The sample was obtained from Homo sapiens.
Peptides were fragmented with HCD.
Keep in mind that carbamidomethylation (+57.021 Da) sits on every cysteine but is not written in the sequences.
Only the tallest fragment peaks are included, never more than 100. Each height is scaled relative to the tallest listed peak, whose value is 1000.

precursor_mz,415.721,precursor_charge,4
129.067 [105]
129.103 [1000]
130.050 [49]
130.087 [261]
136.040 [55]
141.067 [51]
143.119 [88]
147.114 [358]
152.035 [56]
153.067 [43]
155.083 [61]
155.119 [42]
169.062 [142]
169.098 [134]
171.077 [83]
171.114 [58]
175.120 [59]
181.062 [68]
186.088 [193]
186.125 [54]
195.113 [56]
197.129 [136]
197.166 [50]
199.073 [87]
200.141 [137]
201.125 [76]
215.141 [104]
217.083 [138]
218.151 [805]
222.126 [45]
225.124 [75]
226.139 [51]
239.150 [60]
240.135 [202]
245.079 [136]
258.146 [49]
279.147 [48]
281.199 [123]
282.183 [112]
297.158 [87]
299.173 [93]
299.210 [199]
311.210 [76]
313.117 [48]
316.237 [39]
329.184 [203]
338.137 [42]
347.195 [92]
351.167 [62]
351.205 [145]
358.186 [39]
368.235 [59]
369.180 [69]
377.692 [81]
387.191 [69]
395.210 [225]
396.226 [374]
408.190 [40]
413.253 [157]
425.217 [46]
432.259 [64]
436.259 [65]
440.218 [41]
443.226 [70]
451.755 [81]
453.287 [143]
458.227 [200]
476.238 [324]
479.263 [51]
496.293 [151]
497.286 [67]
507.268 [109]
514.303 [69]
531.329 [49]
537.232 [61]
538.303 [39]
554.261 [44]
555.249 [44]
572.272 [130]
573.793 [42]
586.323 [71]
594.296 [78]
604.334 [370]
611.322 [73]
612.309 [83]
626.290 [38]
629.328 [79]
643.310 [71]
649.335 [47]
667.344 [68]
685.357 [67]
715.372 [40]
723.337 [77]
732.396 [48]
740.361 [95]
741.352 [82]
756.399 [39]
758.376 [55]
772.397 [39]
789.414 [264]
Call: KGLNTDELGQKEEAK (prob. 99%)
Modified residues: none
Backbone bonds with an ion: 13 of 14
Protein match: Spartin (SPART, Q8N0X7)
Location: 29-43
Residues the ladder does not order: K1-G2
Peaks accounted for:
147.114 y1
218.151 y2
347.195 y3
476.238 y4
604.334 y5
732.396 y6
789.414 y7
395.210 y7 2+
451.755 y8 2+
573.793 y10 2+
186.125 b2
299.210 b3
413.253 b4
514.303 b5
629.328 b6
758.376 b7
129.103 y1-H2O
130.087 y1-NH3
200.141 y2-H2O
201.125 y2-NH3
329.184 y3-H2O
458.227 y4-H2O
586.323 y5-H2O
715.372 y6-NH3
358.186 y6-NH3 2+
507.268 y9-H2O 2+
169.098 b2-NH3
281.199 b3-H2O
282.183 b3-NH3
396.226 b4-NH3
496.293 b5-H2O
611.322 b6-H2O
740.361 b7-H2O
741.352 b7-NH3
143.119 internal GL-CO
171.114 internal GL
186.088 internal GQ
199.073 internal TD-H2O
217.083 internal TD
240.135 internal KE-H2O
245.079 internal DE
258.146 internal KE
299.173 internal LGQ
369.180 internal KEE-H2O
387.191 internal KEE
443.226 internal GQKE